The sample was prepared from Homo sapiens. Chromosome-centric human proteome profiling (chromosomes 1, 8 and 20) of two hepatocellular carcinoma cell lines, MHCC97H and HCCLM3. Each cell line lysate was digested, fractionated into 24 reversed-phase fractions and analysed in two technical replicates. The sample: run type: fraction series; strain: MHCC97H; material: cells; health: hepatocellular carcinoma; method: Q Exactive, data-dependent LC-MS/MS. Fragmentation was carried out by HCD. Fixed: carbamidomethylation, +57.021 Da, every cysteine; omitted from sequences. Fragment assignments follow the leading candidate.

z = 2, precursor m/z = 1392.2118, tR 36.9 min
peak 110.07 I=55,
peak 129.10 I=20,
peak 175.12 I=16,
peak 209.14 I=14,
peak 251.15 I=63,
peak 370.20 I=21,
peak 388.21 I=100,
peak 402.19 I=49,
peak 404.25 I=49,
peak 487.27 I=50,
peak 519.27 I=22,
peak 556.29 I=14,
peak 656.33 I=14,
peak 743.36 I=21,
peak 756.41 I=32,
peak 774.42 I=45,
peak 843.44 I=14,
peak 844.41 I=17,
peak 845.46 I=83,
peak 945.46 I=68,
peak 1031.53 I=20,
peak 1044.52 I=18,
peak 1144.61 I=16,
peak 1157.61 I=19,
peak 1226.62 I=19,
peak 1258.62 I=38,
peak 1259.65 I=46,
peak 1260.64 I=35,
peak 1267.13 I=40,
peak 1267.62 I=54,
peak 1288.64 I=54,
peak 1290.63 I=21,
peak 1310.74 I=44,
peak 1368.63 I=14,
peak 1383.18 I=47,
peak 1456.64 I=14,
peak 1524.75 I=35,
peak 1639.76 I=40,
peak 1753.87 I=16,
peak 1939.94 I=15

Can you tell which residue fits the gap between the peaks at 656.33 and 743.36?
A gap of 87.03 fits serine (S), residue mass 87.03.

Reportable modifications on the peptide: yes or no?
No.

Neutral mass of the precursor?
By the relation M = (m/z − 1.00728) × 2, M is 2782.409 Da.

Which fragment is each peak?
404.25: y4
519.27: y5
656.33: y6
743.36: y7
844.41: y8
945.46: y9
1044.52: y10
1157.61: y11
1524.75: y14
1639.76: y15
1267.13: y23^2+
251.15: b2
388.21: b3
487.27: b4
774.42: b7
845.46: b8
1031.53: b9
1144.61: b10
1259.65: b11
129.10: y1-H2O
1258.62: y23-NH3^2+
370.20: b3-H2O
556.29: b5-H2O
756.41: b7-H2O
1383.18: parent-H2O^2+
110.07: imm(H)

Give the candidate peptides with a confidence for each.
1. LHHVSSLAWLDEHTLVTTSHDASVK: high

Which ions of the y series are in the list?
y4, y5, y6, y7, y8, y9, y10, y11, y14, y15 and y23.

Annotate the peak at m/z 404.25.
mz=404.25; ion=y4; description=the last 4 residues (ASVK), charge 1+

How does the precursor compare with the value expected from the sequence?
Using the theoretical m/z of 1392.2092, one obtains an error of +1.9 ppm.

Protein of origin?
WD repeat-containing protein 1 (WDR1, O75083), residues 576 to 600.